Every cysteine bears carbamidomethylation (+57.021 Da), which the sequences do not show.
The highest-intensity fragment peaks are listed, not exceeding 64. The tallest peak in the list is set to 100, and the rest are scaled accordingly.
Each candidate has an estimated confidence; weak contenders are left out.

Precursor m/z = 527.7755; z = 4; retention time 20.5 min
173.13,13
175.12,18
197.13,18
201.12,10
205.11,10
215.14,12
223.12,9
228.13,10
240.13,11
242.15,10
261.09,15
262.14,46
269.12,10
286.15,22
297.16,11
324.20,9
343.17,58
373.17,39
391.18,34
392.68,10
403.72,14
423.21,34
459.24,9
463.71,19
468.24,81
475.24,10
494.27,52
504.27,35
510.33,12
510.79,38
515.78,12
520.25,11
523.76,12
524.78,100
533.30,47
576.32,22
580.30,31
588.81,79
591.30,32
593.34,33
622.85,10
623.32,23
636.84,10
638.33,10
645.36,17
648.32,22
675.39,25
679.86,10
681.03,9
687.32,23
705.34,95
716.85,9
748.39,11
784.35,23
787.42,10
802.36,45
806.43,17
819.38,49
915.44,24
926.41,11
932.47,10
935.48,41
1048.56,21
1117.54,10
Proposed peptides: {"(pyro)-QKKAHVMEIQLNGGSIEDK": "99%"}
Mods: cyclisation to pyroglutamate on the N-terminus
Calculated mass: 2107.0732 Da
Precursor mass error: -0.1 ppm
Intensity explained: 61%
Cleavages seen: 14 of 18
Observed mass: 2107.073 Da
Order taken from the database: Q1-K2, K3-H5, D18-K19
Peak assignments: 524.78 b(9)++; 705.34 y(7); 468.24 b(8)++; 588.81 b(10)++; 819.38 y(8); 262.14 y(2); 802.36 y(8)-NH3; 935.48 b(8); 373.17 y(3)-H2O; 504.27 y(4); 391.18 y(3); 591.30 y(5); 580.30 b(10)-NH3++; 675.39 b(6); 915.44 y(9)-NH3; 576.32 b(5); 648.32 y(6); 1048.56 b(9); 645.36 b(11)++; 806.43 b(7); 261.09 int. ME; 403.72 b(7)++; 173.13 int. SI-CO; 515.78 b(9)-H2O++; 240.13 b(2); 932.47 y(9); 228.13 int. LN; 242.15 int. IQ; 636.84 b(11)-NH3++; 201.12 int. SI; 459.24 b(8)-H2O++
Likely also present: ERHPGSFDIVHIKDSQGHVFATR (5+, m/z 527.47): 175.12 y(1); 286.15 b(2); 423.21 b(3); 494.27 y(4); 593.34 y(5); 787.42 y(7); 926.41 b(8); 1117.54 y(10)

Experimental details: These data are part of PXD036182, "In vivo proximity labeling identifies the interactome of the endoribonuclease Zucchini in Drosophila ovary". Sample: Drosophila melanogaster. Experimental condition: material: ovary; genotype: transgenic Zucchini-TurboID; treatment: bait: Zucchini-TurboID; extract: streptavidin-enriched biotinylated peptides. enzyme=trypsin. The spectra come from Orbitrap Eclipse, and fragmentation was by HCD.